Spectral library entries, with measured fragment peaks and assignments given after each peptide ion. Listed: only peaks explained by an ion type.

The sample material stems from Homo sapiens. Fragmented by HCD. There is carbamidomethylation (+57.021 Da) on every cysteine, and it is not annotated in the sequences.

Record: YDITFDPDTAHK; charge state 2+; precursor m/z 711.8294
110.0716 5 imm H
120.0808 3 imm F
129.1021 2 y1-18
136.0754 19 imm Y
147.1125 1 y1
187.1440 5 int IT-28
197.1282 2 int IT-18
201.1229 6 int DI-28
209.1035 1 int AH
215.1379 10 int IT
221.1275 6 int TF-28
229.1171 1 int DI
231.1118 1 int TF-18
249.1228 3 int TF
251.1023 15 a2
266.1607 7 y2-18
279.0970 49 b2
284.1709 16 y2
312.1543 5 int DIT-18
330.1650 7 int DIT
334.6705 3 y6^2
355.2078 3 y3
364.1462 5 int TFD
364.1870 2 a3
392.1803 13 b3
456.2542 15 y4
465.7168 1 y8^2
475.2188 11 b4-18
477.2365 2 int DITF
493.2281 11 b4
516.2404 5 y9^2
522.2293 11 int PDTAH
571.2807 2 y5
572.7894 2 y10^2
650.3260 12 y6-18
668.3351 100 y6
703.3179 2 parent-17^2
783.3605 31 y7
930.4288 35 y8
1013.4596 3 y9-18
1031.4756 50 y9
1144.5609 8 y10
1259.5927 6 y11
Confidence: 0.99

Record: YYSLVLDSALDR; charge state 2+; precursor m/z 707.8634
136.0756 88 imm Y
173.1281 5 int SL-28
175.1188 30 y1
201.1227 12 int SL
251.1017 2 int YS
282.1801 5 int SLV-18
299.1385 98 a2
300.1920 13 int SLV
327.1330 35 b2
346.1754 8 int YSL-18
364.1854 4 int YSL
396.1546 40 b3-18
403.2276 3 y3
414.1649 30 b3
463.2539 10 int YSLV
474.2647 3 y4
509.2411 16 b4-18
561.2983 56 y5
676.3240 55 y6
789.4073 100 y7
888.4777 84 y8
1001.5613 28 y9
1070.5790 4 y10-18
1088.5935 98 y10
1251.6556 4 y11
Confidence: 0.99